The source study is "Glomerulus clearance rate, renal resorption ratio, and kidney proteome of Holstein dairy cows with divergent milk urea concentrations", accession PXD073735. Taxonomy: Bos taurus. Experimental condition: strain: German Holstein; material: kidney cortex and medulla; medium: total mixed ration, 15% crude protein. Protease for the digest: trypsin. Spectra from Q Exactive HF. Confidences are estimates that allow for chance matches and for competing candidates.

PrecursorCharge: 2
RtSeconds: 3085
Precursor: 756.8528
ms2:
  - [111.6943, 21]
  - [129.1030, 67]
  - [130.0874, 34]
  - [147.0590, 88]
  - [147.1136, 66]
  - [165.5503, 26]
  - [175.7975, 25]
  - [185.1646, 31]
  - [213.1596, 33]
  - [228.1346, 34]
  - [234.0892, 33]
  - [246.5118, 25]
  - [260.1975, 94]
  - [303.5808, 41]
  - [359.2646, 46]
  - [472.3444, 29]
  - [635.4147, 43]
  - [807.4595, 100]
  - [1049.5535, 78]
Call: DSSC(pam)NQGDYLVLK (99%)
Formula: C63H101N17O24S
Theoretical neutral mass: 1511.6926 Da
Bond coverage: 7 of 12
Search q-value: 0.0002
Source protein: Cubilin (CUBN, F1MKV7)
Position in protein: 2141-2153
Organism: Bos taurus
Neutral mass: 1511.691 Da
Residues whose order the peaks leave open: D1-C4, N5-Q6, G7-D8
Peak identities: y1-H2O at 129.1030, y1-NH3 at 130.0874, y1 at 147.1136, int. LV-CO at 185.1646, int. LV at 213.1596, y2 at 260.1975, y3 at 359.2646, y4 at 472.3444, y5 at 635.4147, y7 at 807.4595, y9 at 1049.5535